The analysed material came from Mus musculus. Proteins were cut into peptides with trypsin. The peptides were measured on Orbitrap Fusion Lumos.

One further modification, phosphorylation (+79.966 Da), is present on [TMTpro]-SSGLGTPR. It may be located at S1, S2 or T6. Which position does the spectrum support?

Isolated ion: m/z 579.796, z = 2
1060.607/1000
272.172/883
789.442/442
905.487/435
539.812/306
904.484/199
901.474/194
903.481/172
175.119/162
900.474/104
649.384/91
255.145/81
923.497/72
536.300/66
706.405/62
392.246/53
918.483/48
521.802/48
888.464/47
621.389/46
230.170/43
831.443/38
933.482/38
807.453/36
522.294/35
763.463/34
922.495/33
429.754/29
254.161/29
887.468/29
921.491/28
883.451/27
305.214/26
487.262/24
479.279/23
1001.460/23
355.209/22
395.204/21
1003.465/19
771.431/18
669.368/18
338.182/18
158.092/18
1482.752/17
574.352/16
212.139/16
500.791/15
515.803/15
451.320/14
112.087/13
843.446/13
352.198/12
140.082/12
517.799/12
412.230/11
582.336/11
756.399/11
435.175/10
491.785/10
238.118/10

T6 is the site: [TMTpro]-SSGLGT[Phospho]PR. b3 at 536.300, b4 at 649.384 and b5 at 706.405 can be matched with the modification on T6, but not with it on S2. Judged by b3 at 536.300, b4 at 649.384 and b5 at 706.405, the fit is to T6 and not to S1.

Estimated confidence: 0.99
Peaks accounted for:
- 112.087: immonium R-17
- 158.092: y1-17
- 175.119: y1
- 254.161: y2-18
- 255.145: y2-17
- 272.172: y2
- 305.214: cleaved tag
- 355.209: y3-98
- 392.246: b1
- 412.230: y4-98
- 435.175: y3-18
- 479.279: b2
- 536.300: b3
- 582.336: y6-98
- 621.389: a4
- 649.384: b4
- 669.368: y7-98
- 706.405: b5
- 789.442: b6-98